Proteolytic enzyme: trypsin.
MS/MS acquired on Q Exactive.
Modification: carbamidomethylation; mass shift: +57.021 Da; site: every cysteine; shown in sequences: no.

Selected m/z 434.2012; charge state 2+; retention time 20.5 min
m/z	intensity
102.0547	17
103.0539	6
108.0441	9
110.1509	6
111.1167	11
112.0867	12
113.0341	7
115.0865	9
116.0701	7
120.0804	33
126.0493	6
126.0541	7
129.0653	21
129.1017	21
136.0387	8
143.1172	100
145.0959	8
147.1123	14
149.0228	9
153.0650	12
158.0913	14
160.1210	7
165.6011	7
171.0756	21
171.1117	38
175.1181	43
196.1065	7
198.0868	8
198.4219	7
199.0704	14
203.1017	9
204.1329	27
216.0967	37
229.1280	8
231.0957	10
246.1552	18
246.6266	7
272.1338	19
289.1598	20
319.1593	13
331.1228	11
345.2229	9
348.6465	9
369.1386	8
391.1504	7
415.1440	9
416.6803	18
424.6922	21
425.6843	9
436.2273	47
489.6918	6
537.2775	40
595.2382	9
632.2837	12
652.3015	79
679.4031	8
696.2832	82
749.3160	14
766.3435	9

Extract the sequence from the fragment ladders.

Precursor at m/z 434.2012 and 2+, hence neutral mass 866.388 Da.

y series | from C-terminus | start H2O + H+ (19.018):
y1 175.1181: +156.1003 = R
y2 289.1598: +114.0417 = N
y3 436.2273: +147.0675 = F
y4 537.2775: +101.0502 = T
y5 652.3015: +115.0240 = D
y6 766.3435: +114.0420 = N
Whole peptide (MH+) minus the last y ion: 101.05 = T

b series, reading in from the N-terminus, initial value a proton (1.007):
b2 216.0967: +215.0894 = a gap (could be N + T, or Q + S, in either order)
b3 331.1228: +115.0261 = D

Spectrum assigned to TNDTFNR (calc. 866.388 Da).

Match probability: 99%
Annotated peaks:
mz,ion
175.1181,y1
289.1598,y2
436.2273,y3
537.2775,y4
652.3015,y5
766.3435,y6
216.0967,b2
331.1228,b3
158.0913,y1-NH3
272.1338,y2-NH3
749.3160,y6-NH3
198.0868,b2-H2O
199.0704,b2-NH3
415.1440,b4-NH3
425.6843,p-NH3 2+
112.0867,immonium R-NH3
120.0804,immonium F